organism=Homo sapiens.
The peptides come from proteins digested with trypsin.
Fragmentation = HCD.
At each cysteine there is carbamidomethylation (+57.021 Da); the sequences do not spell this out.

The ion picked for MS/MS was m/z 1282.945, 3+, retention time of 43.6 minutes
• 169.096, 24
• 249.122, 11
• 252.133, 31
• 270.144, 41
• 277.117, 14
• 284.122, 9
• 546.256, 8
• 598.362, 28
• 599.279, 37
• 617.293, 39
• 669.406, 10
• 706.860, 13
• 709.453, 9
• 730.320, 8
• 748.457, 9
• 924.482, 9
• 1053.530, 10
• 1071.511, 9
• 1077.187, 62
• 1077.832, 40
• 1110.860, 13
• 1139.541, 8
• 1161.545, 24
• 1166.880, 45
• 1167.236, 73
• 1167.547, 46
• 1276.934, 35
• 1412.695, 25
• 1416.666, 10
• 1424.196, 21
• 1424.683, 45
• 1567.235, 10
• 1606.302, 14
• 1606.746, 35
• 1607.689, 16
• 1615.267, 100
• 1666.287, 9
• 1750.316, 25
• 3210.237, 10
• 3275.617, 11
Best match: EFAPATPPSTPHNSSVGSLSENEQNTIEKEEFMLK with an M+1 precursor [low]
Neutral mass: 3845.813 Da (M+1 peak)
Fragment ions: 924.48 (y(7)), 1053.53 (y(8)), 1424.20 (y(25)++), 1615.27 (y(29)++), 277.12 (b(2)), 617.29 (b(6)), 1606.75 (y(29)-NH3++), 599.28 (b(6)-H2O), 1416.67 (b(14)-H2O), 249.12 (a(2)), 1276.93 (parent-NH3+++), 252.13 (int(PAT-H2O)), 270.14 (int(PAT))